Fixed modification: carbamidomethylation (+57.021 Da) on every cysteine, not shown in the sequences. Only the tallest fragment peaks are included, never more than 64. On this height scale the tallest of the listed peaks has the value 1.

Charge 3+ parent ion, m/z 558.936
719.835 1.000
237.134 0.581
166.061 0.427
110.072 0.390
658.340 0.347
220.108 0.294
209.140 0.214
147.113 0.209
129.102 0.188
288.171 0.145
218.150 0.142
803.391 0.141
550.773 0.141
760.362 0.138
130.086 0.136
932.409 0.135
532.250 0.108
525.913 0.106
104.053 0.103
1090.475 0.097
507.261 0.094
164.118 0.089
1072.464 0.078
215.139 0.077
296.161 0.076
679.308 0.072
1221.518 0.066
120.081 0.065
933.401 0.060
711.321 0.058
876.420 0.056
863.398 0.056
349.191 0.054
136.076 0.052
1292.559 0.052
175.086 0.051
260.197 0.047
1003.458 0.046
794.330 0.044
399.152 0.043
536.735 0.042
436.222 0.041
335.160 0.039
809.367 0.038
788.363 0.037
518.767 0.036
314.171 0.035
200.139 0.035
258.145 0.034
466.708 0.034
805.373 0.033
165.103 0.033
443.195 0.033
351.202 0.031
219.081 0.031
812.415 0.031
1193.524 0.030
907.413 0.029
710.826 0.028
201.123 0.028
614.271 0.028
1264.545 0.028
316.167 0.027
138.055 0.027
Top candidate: VHPRYDLDGDASMAK
Chance of being right: 99%
Modified residues: none
Molecular formula: C71H111N21O24S
Calculated monoisotopic mass: 1673.7832 Da
Share of listed intensity explained: 55%
Taxon: Homo sapiens
Measured neutral mass: 1673.786 Da
Fragment annotation: y13++ at 719.835, b2+ at 237.134, H immonium at 110.072, a2+ at 209.140, y1+ at 147.113, y1-H2O+ at 129.102, y2+ at 218.150, internal PRYDLD at 760.362, y1-NH3+ at 130.086, internal PRYD at 532.250, y14+++ at 525.913, M immonium at 104.053, y5+ at 507.261, y7+ at 679.308, y13-NH3++ at 711.321, y3+ at 349.191, Y immonium at 136.076, y8+ at 794.330, y4+ at 436.222, y14++ at 788.363, y2-H2O+ at 200.139, internal SM at 219.081, y9+ at 907.413, y13-H2O++ at 710.826, y2-NH3+ at 201.123

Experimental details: Species: Homo sapiens. Protease for the digest: trypsin. Fragmentation used: HCD.